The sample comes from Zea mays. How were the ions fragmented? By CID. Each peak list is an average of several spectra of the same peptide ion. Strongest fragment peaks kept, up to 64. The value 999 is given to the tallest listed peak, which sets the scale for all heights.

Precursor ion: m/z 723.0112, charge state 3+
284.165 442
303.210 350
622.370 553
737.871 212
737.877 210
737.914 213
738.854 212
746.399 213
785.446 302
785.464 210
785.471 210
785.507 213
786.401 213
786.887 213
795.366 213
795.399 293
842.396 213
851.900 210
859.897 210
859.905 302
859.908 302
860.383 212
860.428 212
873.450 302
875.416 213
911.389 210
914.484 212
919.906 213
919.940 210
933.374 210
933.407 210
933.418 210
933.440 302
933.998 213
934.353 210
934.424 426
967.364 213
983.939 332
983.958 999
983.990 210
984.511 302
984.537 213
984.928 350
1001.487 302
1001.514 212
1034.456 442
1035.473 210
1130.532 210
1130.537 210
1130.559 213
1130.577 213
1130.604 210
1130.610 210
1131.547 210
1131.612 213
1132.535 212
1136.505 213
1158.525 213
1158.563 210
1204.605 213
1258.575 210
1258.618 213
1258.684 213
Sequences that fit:
  VTTFEDSEKESEYGYVRK (very high)
Modifications: none
Calculated monoisotopic mass: 2166.0117 Da
Cleavages seen: 13 of 17
Fragment assignments: 284.165 (b3-H2O) | 303.210 (y2) | 622.370 (y5) | 737.871 (y12(2+)) | 785.446 (y6) | 786.401 (y13-H2O(2+)) | 786.887 (y13-NH3(2+)) | 795.366 (y13(2+)) | 859.897 (y14(2+)) | 914.484 (y7) | 933.440 (y15(2+)) | 983.958 (y16(2+)) | 984.511 (y8-NH3) | 1001.514 (y8) | 1034.456 (y17(2+)) | 1130.537 (y9) | 1258.618 (y10)